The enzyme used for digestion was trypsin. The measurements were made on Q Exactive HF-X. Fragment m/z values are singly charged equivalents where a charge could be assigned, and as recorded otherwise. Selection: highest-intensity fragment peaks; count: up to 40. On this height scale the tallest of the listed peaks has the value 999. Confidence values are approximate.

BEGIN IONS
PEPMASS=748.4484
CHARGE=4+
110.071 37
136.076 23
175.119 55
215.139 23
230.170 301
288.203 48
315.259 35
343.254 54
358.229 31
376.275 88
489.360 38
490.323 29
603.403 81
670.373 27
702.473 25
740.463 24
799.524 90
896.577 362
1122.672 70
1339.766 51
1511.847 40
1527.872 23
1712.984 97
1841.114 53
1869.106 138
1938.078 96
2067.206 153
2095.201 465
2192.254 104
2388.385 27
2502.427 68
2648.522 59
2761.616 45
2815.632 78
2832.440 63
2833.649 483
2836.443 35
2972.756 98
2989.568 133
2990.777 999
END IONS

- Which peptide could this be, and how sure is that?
  * (tmt)-LFSSSSNTTK(tmt)K(tmt)PEPPVNLK(tmt) (confidence 99%)

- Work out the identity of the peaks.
  cleaved tag (230.170) | a1 (315.259) | b1 (343.254) | y1 (376.275) | y2 (489.360) | b2 (490.323) | y3 (603.403) | y4 (702.473) | y9++ (740.463) | y5 (799.524) | y6 (896.577) | y8 (1122.672) | b10 (1511.847) | a11 (1841.114) | b11 (1869.106) | a13 (2067.206) | b13 (2095.201) | b14 (2192.254) | b16 (2388.385) | b17 (2502.427) | y18 (2648.522) | parent (2990.777)

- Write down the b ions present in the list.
  b1, b2, b10, b11, b13, b14, b16 and b17.

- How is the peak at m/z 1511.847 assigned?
  The ion b10 accounts for m/z 1511.847: the first 10 residues (LFSSSSNTTK), charge 1+.